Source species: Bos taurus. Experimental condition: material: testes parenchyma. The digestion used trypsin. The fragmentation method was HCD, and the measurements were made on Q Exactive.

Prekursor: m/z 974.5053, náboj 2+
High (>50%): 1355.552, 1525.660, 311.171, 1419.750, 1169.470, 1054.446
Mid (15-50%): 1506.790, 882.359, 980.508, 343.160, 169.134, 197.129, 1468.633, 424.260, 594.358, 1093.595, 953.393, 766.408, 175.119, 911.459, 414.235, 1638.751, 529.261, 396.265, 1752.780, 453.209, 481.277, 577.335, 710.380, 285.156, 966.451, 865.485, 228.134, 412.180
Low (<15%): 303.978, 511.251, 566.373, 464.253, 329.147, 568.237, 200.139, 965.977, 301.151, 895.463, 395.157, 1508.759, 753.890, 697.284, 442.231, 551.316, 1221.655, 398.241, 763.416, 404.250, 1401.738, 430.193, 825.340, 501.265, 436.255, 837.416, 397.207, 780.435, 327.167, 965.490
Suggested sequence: LGGDVSPTQIDVSQFGSLK
How sure: 0.99
Modifications: none
Calculated monoisotopic mass: 1946.9949 Da
Error: +0.6 ppm
Cleavages seen: 11 of 18
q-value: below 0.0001
From protein: Microtubule associated protein 1B (MAP1B, A0A3Q1MTY6)
Position in protein: 1491-1509
Observed mass: 1946.996 Da
Order not fixed by the main ion series: L1-G3, P7-T8, S13-Q14, G16-K19
Ions assigned: 200.139 a_3, 228.134 b_3, 327.167 int. PTQ, 329.147 int. GGDV, 343.160 b_4, 404.250 y_4, 414.235 a_5, 430.193 int. DVSQ, 442.231 b_5, 501.265 a_6, 511.251 b_6-H2O, 529.261 b_6, 551.316 y_5, 710.380 y_13^2, 753.890 y_14^2, 766.408 y_7, 837.416 b_9-H2O, 865.485 y_8, 965.490 precursor-H2O^2, 965.977 precursor-NH3^2, 980.508 y_9, 1093.595 y_10, 1221.655 y_11, 1401.738 y_13-H2O, 1419.750 y_13, 1506.790 y_14